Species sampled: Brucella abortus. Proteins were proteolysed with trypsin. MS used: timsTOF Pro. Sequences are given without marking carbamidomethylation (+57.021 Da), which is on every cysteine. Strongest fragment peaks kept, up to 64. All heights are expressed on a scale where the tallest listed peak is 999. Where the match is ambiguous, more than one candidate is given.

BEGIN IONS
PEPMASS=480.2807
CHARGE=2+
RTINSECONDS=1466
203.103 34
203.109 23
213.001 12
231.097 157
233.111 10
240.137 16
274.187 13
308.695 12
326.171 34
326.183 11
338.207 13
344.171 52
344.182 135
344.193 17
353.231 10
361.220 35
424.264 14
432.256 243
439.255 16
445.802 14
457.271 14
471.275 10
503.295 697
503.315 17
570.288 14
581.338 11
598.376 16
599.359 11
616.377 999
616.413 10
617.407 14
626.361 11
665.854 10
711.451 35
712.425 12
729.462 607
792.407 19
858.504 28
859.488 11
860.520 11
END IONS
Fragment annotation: y2 +VR (274.19), y3 +S (361.22), y4 +A (432.26), y5 +A (503.30), y6 +L (616.38), y6++ (308.70), y7 +I (729.46), y8 +E (858.50), b2 +TE (231.10), b3 +I (344.18), b4 +L (457.27), y3-NH3 (344.19), y6-NH3 (599.36), y7-H2O (711.45), b3-H2O (326.17), b4-H2O (439.26), a2 (203.10), prec-H2O++ (471.28)
Candidate: TEILAASVR (0.99)
Elemental formula: C41H74N12O14
Calculated mass: 958.5447 Da
Intensity explained: 90%
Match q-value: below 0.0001
Observed mass: 958.547 Da